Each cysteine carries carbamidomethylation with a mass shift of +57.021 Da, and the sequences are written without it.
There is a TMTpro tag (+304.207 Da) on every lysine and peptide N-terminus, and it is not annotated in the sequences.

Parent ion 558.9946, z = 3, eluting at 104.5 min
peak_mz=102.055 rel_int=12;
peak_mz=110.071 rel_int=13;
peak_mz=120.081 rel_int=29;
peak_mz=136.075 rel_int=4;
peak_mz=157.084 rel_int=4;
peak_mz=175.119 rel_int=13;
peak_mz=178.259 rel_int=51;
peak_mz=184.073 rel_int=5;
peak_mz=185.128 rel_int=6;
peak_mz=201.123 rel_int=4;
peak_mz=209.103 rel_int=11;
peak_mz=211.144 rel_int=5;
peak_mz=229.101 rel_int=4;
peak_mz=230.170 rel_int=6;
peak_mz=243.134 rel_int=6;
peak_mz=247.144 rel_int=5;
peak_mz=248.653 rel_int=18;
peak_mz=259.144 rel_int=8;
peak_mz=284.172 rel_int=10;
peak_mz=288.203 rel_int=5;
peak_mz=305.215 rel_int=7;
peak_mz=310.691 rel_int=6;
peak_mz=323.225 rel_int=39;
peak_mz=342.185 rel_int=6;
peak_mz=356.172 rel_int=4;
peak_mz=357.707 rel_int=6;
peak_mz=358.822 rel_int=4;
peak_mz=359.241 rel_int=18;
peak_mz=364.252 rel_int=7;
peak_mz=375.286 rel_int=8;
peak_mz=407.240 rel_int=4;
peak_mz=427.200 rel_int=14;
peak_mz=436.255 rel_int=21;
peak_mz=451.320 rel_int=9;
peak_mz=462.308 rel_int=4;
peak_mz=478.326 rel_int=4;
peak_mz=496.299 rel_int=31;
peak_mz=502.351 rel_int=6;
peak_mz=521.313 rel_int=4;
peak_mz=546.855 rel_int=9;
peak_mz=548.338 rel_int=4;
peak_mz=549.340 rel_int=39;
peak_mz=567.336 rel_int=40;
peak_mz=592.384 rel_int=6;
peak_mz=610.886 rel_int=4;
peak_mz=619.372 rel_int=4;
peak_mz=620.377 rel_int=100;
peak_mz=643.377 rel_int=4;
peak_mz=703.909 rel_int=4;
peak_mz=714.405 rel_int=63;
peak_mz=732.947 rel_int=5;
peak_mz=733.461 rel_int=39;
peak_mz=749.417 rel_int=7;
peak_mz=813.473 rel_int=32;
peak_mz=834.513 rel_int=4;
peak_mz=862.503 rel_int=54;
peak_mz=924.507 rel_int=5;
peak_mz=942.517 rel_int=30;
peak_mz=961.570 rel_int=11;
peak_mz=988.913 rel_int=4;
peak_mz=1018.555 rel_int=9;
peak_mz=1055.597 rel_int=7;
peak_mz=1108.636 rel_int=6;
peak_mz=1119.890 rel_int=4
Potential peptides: {"MLALEVFAHALR": "99%"}
Formula: C71[13C]7H128N18[15N]2O18S
Theoretical neutral mass: 1673.9612 Da
From protein: Heat shock 70 kDa protein 12B (Hspa12b, Q9CZJ2)
Protein positions: 167-178
Protein's organism: Mus musculus
Annotation:
102.055  immonium E
110.071  immonium H
120.081  immonium F
175.119  y1
185.128  internal LA
209.103  internal AH
243.134  internal LE
247.144  internal VF
248.653  y4^2
284.172  y5^2
288.203  y2
305.215  intact tag
356.172  internal FAH
357.707  y6^2
359.241  y3
407.240  y7^2
436.255  b1
496.299  y4
549.340  b2
567.336  y5
592.384  a3
620.377  b3
714.405  y6
733.461  b4
813.473  y7
834.513  a5
862.503  b5
924.507  y8-H2O
942.517  y8
961.570  b6
1055.597  y9
1108.636  b7

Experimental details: Biological source: Mus musculus. The protease used was trypsin. Fragmentation was carried out by HCD, with Orbitrap Fusion Lumos as the instrument.